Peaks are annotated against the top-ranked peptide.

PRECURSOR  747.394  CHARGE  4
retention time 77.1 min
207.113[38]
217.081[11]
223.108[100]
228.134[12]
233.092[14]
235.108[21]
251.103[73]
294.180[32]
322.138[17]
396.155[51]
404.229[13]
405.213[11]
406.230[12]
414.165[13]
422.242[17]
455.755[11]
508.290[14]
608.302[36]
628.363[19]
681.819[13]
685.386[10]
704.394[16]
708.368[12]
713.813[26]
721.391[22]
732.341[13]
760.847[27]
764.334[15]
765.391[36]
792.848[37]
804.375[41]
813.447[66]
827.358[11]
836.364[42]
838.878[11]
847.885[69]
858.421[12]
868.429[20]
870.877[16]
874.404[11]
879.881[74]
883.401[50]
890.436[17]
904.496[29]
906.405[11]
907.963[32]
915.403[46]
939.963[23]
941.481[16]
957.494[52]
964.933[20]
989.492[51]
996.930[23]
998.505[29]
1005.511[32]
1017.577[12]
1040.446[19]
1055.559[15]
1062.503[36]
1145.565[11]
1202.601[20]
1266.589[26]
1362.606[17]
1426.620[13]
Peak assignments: 813.447 is b(8), 957.494 is y(19)-CH4SO++, 989.492 is y(19)++, 765.391 is y(7), 907.963 is y(18)-CH4SO++, 1266.589 is y(13)-NH3, 939.963 is y(18)++, 628.363 is b(6), 890.436 is y(17)++, 508.290 is y(4), 708.368 is y(6), 455.755 is b(9)++, 685.386 is b(7)
Top candidate: KLSDALGQPVVVENRPGASGM[+15.9949]VGAEYVAR [90%]
Modified residues: oxidation on M21
Molecular formula: C128H212N38O42S
Matched intensity: 21%
Cleavages seen: 10 of 28
Source protein: Extra-cytoplasmic solute receptor (bug, Q1LDG7)
Measured neutral mass: 2985.547 Da
Stretches of unproven order: K1-L6, E13-V22, A24-E25, Y26-R29
Likely also present: YSYASSGTC[+57.0215]GFGHM[+15.9949]LGEQFK/3 at m/z 748.32, with 251.103 is b(2), 294.180 is y(2), 414.165 is b(3), 422.242 is y(3), 608.302 is y(5), 721.391 is y(6), 868.429 is y(7), 1062.503 is y(9), 1426.620 is y(12)

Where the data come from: Taxon: Cupriavidus metallidurans CH34. Conditions of this sample: medium: Tris-buffered mineral salt medium with sodium gluconate. The digesting enzyme was trypsin. The mass spectrometer used was Orbitrap Exploris 480, with HCD as the fragmentation method.